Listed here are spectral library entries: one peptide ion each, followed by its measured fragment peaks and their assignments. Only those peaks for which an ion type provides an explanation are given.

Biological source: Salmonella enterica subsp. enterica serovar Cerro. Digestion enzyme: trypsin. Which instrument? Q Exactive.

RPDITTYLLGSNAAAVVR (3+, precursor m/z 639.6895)
> 136.076 [458] (imm. Y)
> 143.118 [51] (LG-CO internal)
> 158.092 [66] (y1-NH3)
> 171.113 [73] (LG internal)
> 175.119 [403] (y1)
> 186.086 [32] (NA internal)
> 201.123 [101] (DI-CO internal)
> 202.082 [50] (SN internal)
> 213.085 [26] (PD internal)
> 229.117 [71] (DI internal)
> 242.150 [45] (AAV internal)
> 254.159 [38] (b2)
> 257.161 [52] (y2-NH3)
> 273.118 [59] (SNA internal)
> 274.186 [83] (y2)
> 313.186 [34] (AAAV internal)
> 330.141 [34] (GSNA internal)
> 333.683 [80] (b6-H2O++)
> 369.185 [97] (b3)
> 373.255 [101] (y3)
> 415.214 [115] (b7-H2O++)
> 424.218 [57] (b7++)
> 444.292 [263] (y4)
> 480.759 [65] (b8++)
> 482.272 [56] (b4)
> 515.329 [421] (y5)
> 565.306 [37] (b5-H2O)
> 583.319 [38] (b5)
> 586.367 [276] (y6)
> 666.355 [247] (b12++)
> 683.385 [49] (y7-NH3)
> 684.366 [346] (b6)
> 700.408 [213] (y7)
> 701.871 [49] (b13++)
> 787.442 [240] (y8)
> 819.436 [203] (a7)
> 826.449 [92] (y9-H2O)
> 827.441 [195] (y9-NH3)
> 829.423 [98] (b7-H2O)
> 844.462 [999] (y9)
> 847.430 [869] (b7)
> 932.519 [262] (a8)
> 939.539 [40] (y10-H2O)
> 940.527 [86] (y10-NH3)
> 957.546 [292] (y10)
> 960.513 [686] (b8)
> 1073.598 [117] (b9)
> 1130.617 [64] (b10)
Assignment confidence: confident